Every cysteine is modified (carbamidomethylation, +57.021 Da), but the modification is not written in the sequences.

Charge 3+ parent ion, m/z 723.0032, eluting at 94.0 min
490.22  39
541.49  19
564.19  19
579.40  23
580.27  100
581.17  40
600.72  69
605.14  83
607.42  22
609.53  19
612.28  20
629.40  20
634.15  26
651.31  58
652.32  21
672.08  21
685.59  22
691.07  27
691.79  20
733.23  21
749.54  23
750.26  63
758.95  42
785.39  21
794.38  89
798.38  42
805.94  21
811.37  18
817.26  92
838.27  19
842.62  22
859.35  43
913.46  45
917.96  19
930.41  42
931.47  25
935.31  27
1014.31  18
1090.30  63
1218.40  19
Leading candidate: YAACNAVGQM(+15.99)ATDFAPGFQK(+4.03)
Probability correct: 0.90
PTMs: oxidation on M10 and a SILAC label on K20
Molecular formula: C94H135[2H]4N25O30S2
Monoisotopic mass: 2165.9812 Da
Precursor error: +3.0 ppm
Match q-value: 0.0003
Protein's organism: Homo sapiens
Peak annotations: 580.27 y5, 651.31 y6, 798.38 y7, 913.46 y8, 1014.31 y9, 750.26 b7, 935.31 b9, 685.59 b13^2, 634.15 b6-NH3, 733.23 b7-NH3, 758.95 y14^2 or b14^2, 785.39 b15-H2O^2 or y15-H2O^2, 794.38 b15^2 or y15^2, 581.17 y5 M+1, 652.32 y6 M+1

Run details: Sample origin: Homo sapiens. Experimental condition: strain: RPE-1; material: cell lysate; extract: GFP nanotrap immunoprecipitation; silac channels: GFP (light), GFP-SNX3 (medium), GFP-SNX12 (heavy). Protein digestion was performed with trypsin. Fragmentation was carried out by CID, with LTQ Orbitrap Velos as the instrument. Fragments were measured at unit resolution, so match them within 0.5 m/z.